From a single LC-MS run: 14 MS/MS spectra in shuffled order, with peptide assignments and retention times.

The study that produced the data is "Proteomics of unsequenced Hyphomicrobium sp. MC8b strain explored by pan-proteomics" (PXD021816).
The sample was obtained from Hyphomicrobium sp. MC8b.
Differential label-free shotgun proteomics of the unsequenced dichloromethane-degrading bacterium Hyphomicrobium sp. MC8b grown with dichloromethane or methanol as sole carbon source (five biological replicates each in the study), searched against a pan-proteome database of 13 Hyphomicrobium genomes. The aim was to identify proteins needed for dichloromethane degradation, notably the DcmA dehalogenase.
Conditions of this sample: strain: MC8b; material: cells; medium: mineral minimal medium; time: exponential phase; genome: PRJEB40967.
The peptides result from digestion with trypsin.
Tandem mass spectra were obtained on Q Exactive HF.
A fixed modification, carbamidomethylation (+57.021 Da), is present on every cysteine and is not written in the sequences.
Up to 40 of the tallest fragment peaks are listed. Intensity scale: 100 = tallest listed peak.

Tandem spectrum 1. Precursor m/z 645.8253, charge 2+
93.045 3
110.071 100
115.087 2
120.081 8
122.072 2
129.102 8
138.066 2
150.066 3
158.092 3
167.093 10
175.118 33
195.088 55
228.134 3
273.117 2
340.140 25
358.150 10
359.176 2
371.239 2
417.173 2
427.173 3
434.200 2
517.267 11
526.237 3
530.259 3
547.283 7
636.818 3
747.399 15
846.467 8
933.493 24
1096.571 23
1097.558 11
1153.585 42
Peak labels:
y1 +R	175.118
y4 +GSD	434.200
y5 +L	547.283
y7 +TV	747.399
y8 +V	846.467
y9 +S	933.493
y10 +Y	1096.571
y11 +G	1153.585
b2 +HG	195.088
b3 +Y	358.150
y1-NH3	158.092
y2-NH3	273.117
y4-NH3	417.173
y5-NH3	530.259
b3-H2O	340.140
b4-H2O	427.173
b5-H2O	526.237
a2	167.093
precursor-H2O(2+)	636.818
immonium H	110.071
Suggested sequence: HGYSVTVLGSDR, probability 99%
RT: 33.4 min

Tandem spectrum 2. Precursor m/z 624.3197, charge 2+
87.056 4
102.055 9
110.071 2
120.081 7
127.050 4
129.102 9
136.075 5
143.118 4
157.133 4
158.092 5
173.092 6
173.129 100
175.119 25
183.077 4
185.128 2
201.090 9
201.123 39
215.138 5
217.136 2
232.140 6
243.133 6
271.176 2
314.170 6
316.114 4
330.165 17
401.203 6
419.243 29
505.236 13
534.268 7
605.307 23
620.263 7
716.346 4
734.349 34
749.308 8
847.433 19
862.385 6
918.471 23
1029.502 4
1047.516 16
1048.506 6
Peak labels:
y1 +R	175.119
y3 +MI	419.243
y4 +D	534.268
y5 +A	605.307
y6 +E	734.349
y7 +I	847.433
y8 +A	918.471
y9 +E	1047.516
b2 +SL	201.123
b3 +E	330.165
b4 +A	401.203
y1-NH3	158.092
y2-NH3	271.176
y6-H2O	716.346
y9-H2O	1029.502
a2	173.129
internal AI-CO	157.133
internal AI	185.128
internal LE-CO	215.138
internal LE	243.133
internal LEA	314.170
internal EAD	316.114
immonium E	102.055
Suggested sequence: SLEAIEADMIR, probability 99%
RT: 68.2 min

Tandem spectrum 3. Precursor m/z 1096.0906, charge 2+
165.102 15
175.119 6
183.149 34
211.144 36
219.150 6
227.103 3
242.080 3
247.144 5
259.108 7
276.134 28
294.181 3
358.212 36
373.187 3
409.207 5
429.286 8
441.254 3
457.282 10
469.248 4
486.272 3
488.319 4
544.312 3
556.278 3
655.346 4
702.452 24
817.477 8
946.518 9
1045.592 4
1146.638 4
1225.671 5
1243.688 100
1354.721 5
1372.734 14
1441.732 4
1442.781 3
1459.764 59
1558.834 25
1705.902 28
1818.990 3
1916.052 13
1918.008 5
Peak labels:
y1 +R	175.119
y4 +SIL	488.319
y6 +TI	702.452
y7 +D	817.477
y8 +E	946.518
y9 +V	1045.592
y10 +T	1146.638
y11 +P	1243.688
y12 +E	1372.734
y13 +S	1459.764
y14 +V	1558.834
y15 +F	1705.902
y16 +I	1818.990
y17 +P	1916.052
b2 +FQ	276.134
b3 +P	373.187
b4 +I	486.272
y11-H2O	1225.671
y12-H2O	1354.721
b2-NH3	259.108
b4-NH3	469.248
internal PI-CO	183.149
internal PI	211.144
internal FV-CO	219.150
internal EP	227.103
internal FV	247.144
internal PIF	358.212
internal PIFV	457.282
internal PIFVS	544.312
Suggested sequence: FQPIFVSEPTVEDTISILR, probability 99%
RT: 85.3 min

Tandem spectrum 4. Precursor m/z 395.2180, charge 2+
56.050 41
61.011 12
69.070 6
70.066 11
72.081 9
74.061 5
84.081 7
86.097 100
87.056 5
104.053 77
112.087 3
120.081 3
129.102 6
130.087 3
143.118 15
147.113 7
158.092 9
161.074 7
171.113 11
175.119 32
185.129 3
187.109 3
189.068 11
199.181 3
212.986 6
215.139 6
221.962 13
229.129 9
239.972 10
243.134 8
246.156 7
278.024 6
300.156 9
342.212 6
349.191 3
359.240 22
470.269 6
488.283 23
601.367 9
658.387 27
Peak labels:
y1 +R	175.119
y2 +A	246.156
y3 +L	359.240
y4 +E	488.283
y5 +I	601.367
y6 +G	658.387
b2 +MG	189.068
y1-NH3	158.092
y2-NH3	229.129
y3-NH3	342.212
y4-H2O	470.269
a2	161.074
internal GI-CO	143.118
internal GI	171.113
internal LA	185.129
internal IE-CO	215.139
internal IE	243.134
internal GIE	300.156
immonium L/I	86.097
immonium M	104.053
immonium R-NH3	112.087
Suggested sequence: MGIELAR, probability 99%
RT: 40.9 min

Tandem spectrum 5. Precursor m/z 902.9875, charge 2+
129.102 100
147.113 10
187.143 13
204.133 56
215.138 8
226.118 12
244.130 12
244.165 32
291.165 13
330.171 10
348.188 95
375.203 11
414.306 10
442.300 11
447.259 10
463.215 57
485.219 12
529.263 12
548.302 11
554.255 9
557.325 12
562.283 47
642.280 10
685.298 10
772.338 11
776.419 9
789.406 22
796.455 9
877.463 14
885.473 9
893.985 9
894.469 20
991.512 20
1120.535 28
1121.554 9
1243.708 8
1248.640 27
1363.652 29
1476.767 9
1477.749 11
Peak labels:
y1 +K	147.113
y2 +G	204.133
y3 +S	291.165
y4 +G	348.188
y5 +D	463.215
y6 +V	562.283
y8 +TI	776.419
y9 +T	877.463
y10 +N	991.512
y11 +E	1120.535
y12 +K	1248.640
y13 +D	1363.652
y14 +I	1476.767
y15(2+) +T	789.406
b4	442.300
b5 +D	557.325
b11	1243.708
y1-H2O	129.102
y4-H2O	330.171
b7-H2O	796.455
a4	414.306
precursor-H2O(2+)	893.985
precursor-NH3(2+)	894.469
internal TI-CO	187.143
internal TI	215.138
internal DK	244.130
Suggested sequence: KVTIDKENTTIVDGSGK, probability 99%
RT: 22.5 min

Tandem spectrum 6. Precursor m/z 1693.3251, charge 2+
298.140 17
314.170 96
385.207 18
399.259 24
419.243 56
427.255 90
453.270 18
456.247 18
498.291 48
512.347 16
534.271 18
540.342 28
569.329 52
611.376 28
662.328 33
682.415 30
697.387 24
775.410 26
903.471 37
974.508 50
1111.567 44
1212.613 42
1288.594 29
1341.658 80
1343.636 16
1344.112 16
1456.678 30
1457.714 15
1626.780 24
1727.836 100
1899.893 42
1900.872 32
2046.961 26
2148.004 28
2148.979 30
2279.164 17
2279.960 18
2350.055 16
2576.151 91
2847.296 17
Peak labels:
y3 +LMR	419.243
y4 +D	534.271
y5 +Q	662.328
y6 +I	775.410
y7 +Q	903.471
y8 +A	974.508
y9 +H	1111.567
y10 +T	1212.613
y11 +E	1341.658
y12 +D	1456.678
y14 +GL	1626.780
y15 +T	1727.836
y17 +GD	1899.893
y18 +F	2046.961
y19 +T	2148.004
internal ELIA	427.255
Suggested sequence: LGELIAVQPDAMTFGDTGLDETHAQIQDLMR, probability 99%
RT: 82.3 min

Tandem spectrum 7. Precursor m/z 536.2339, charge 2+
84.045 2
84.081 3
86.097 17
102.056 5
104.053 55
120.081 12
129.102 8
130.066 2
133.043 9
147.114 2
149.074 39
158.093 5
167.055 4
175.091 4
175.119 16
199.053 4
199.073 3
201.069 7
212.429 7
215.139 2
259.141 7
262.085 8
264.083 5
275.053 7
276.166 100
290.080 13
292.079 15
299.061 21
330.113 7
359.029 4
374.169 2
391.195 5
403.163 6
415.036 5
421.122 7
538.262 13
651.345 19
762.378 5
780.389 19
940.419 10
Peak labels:
y1 +R	175.119
y2 +T	276.166
y3 +D	391.195
y4 +F	538.262
y5 +L	651.345
y6 +E	780.389
y7 +C	940.419
b2 +MC	292.079
b3 +E	421.122
y1-NH3	158.093
y2-NH3	259.141
y3-NH3	374.169
y6-H2O	762.378
a2	264.083
internal CE-CO	262.085
internal CE	290.080
internal CEL	403.163
immonium E-H2O	84.045
immonium L/I	86.097
immonium E	102.056
immonium M	104.053
immonium F	120.081
immonium C(cam)	133.043
Suggested sequence: MCELFDTR, probability 99%
RT: 49.1 min

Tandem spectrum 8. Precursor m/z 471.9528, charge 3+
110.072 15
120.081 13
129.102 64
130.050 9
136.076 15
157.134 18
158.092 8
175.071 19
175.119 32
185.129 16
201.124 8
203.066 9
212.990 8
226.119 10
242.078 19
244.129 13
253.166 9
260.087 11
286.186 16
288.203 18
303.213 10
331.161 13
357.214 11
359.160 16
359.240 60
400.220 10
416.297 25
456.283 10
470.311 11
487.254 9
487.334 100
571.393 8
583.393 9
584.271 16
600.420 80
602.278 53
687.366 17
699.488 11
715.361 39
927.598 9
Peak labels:
y2 +RK	303.213
y3 +L	416.297
y4 +A	487.334
y5 +I	600.420
y6 +V	699.488
y8 +DI	927.598
b2 +DS	203.066
b3 +G	260.087
b4 +V	359.160
b5 +K	487.254
b5(2+)	244.129
b6 +D	602.278
b7 +I	715.361
y1-H2O	129.102
y2-NH3	286.186
y4-NH3	470.311
y5-NH3	583.393
b3-H2O	242.078
b6-H2O	584.271
a2	175.071
a4	331.161
a7	687.366
internal IA-CO	157.134
internal IA	185.129
internal KDI	357.214
internal GVKD	400.220
internal VKDI	456.283
Suggested sequence: DSGVKDIVIALRK, probability 99%
RT: 48.4 min

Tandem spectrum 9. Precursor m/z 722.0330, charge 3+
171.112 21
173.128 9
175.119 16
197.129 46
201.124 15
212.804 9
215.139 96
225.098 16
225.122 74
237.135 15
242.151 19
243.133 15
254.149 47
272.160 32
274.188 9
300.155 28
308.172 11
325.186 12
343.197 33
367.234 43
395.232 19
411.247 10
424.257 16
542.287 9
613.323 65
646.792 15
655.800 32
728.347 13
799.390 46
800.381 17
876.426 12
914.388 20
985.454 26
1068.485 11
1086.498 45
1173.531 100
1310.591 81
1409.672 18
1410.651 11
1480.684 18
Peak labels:
y1 +R	175.119
y2 +V	274.188
y3 +H	411.247
y4 +M	542.287
y5 +A	613.323
y6 +D	728.347
y7 +A	799.390
y9 +AD	985.454
y10 +T	1086.498
y11 +S	1173.531
y12 +H	1310.591
y12(2+)	655.800
y13 +V	1409.672
y14 +A	1480.684
y17(2+) +ATV	876.426
b2 +EL	243.133
b3 +G	300.155
y10-H2O	1068.485
y12-H2O(2+)	646.792
b2-H2O	225.122
b4-H2O	395.232
a2	215.139
a3	272.160
internal LG	171.112
internal TV-CO	173.128
internal TV	201.124
internal HS	225.098
internal VH	237.135
internal GIA	242.151
internal AVH	308.172
internal GIAT	343.197
Suggested sequence: ELGIATVAVHSTADADAMHVR, probability 99%
RT: 52.4 min

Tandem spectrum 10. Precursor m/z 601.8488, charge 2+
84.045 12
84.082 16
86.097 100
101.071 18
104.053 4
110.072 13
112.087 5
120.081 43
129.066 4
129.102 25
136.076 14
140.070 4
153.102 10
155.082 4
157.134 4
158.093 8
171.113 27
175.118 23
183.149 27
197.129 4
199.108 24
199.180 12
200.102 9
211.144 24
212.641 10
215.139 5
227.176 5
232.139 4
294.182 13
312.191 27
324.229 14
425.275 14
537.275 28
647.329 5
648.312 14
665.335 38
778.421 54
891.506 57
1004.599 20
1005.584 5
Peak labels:
y1 +R	175.118
y2 +G	232.139
y5 +GFT	537.275
y6 +Q	665.335
y7 +I	778.421
y8 +L	891.506
y9 +I	1004.599
b2 +TP	199.108
b3 +I	312.191
b4 +L	425.275
y1-NH3	158.093
y6-H2O	647.329
y6-NH3	648.312
b3-H2O	294.182
a2	171.113
internal PI-CO	183.149
internal IL-CO	199.180
internal PI	211.144
internal IL	227.176
internal PIL	324.229
immonium Q-NH3	84.045
immonium L/I	86.097
immonium Q	101.071
immonium R-NH3	112.087
immonium F	120.081
Suggested sequence: TPILIQGFTGR, probability 99%
RT: 67.1 min

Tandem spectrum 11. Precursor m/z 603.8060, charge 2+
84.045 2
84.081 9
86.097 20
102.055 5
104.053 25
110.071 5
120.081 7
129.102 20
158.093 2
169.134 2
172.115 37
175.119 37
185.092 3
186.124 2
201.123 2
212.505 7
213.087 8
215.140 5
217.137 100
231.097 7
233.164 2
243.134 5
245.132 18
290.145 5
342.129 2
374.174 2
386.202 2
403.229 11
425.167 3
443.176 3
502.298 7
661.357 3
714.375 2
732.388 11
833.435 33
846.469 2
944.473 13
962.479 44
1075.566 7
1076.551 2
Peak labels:
y1 +R	175.119
y2 +D	290.145
y3 +L	403.229
y4 +V	502.298
y6 +ET	732.388
y7 +T	833.435
y8 +E	962.479
y9 +L	1075.566
b2 +ML	245.132
b3 +E	374.174
y1-NH3	158.093
y3-NH3	386.202
y6-H2O	714.375
y8-H2O	944.473
a2	217.137
internal TV	201.123
internal ET-H2O	213.087
internal LE-CO	215.140
internal ET	231.097
internal LE	243.134
immonium E-H2O	84.045
immonium L/I	86.097
immonium E	102.055
immonium M	104.053
Suggested sequence: MLETETVLDR, probability 99%
RT: 48.7 min

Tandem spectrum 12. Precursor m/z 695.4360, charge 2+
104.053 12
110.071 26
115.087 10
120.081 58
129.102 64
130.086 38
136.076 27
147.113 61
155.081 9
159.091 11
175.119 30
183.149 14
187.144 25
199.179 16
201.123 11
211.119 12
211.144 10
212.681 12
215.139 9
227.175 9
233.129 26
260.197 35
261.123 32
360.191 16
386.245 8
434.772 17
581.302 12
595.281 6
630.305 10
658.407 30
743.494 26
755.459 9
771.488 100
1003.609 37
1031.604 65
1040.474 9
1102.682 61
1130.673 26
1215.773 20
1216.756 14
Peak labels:
y1 +K	147.113
y2 +I	260.197
b6	658.407
b7 +L	771.488
b7(2+)	386.245
b8(2+) +P	434.772
b9 +Y	1031.604
b10 +V	1130.673
y1-H2O	129.102
y1-NH3	130.086
b2-NH3	211.119
a7	743.494
a9	1003.609
a10	1102.682
internal LP-CO	183.149
internal LL-CO	199.179
internal LP	211.144
internal LL	227.175
internal PY-CO	233.129
internal PY	261.123
internal PYV	360.191
immonium F	120.081
immonium Y	136.076
Suggested sequence: ARFLGLLPYVIK, probability 99%
RT: 77.9 min

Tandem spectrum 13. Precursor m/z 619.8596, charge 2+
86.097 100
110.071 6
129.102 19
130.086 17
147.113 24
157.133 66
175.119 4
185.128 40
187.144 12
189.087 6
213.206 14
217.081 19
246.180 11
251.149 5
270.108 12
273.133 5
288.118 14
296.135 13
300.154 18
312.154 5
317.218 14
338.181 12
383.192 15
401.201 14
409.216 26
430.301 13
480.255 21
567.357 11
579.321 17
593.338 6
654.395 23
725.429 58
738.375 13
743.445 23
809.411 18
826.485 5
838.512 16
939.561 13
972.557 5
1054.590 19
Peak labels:
y1 +K	147.113
y2 +V	246.180
y3 +A	317.218
y4 +L	430.301
y5 +H	567.357
y6 +S	654.395
y7 +A	725.429
y8 +I	838.512
y9 +T	939.561
y10 +D	1054.590
b2 +LA	185.128
b3 +D	300.154
b4 +T	401.201
b8	809.411
y1-H2O	129.102
y1-NH3	130.086
b4-H2O	383.192
a2	157.133
internal DT-CO	189.087
internal DT	217.081
internal HL	251.149
internal ADT-H2O	270.108
internal ADT	288.118
internal ASH	296.135
internal SHL	338.181
internal IASH	409.216
immonium L/I	86.097
immonium H	110.071
Suggested sequence: LADTIASHLAVK, probability 99%
RT: 42.1 min

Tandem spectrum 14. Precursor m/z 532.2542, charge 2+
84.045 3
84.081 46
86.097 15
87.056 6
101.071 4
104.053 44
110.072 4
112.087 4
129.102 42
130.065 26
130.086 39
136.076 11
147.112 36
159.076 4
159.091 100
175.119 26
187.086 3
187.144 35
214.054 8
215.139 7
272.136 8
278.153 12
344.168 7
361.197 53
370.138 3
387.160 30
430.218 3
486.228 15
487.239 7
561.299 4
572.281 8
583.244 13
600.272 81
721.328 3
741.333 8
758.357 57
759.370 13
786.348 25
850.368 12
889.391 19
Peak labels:
y1 +K	147.112
y2 +M	278.153
b2 +RD	272.136
b3 +D	387.160
b4 +V	486.228
b5 +N	600.272
b6 +W	786.348
y1-H2O	129.102
y1-NH3	130.086
y7-H2O	889.391
b3-NH3	370.138
b5-NH3	583.244
a5	572.281
a6	758.357
immonium K-NH3	84.081
immonium N	87.056
immonium M	104.053
immonium R-NH3	112.087
immonium W	159.091
Suggested sequence: RDDVNWMK, probability 99%
RT: 27.4 min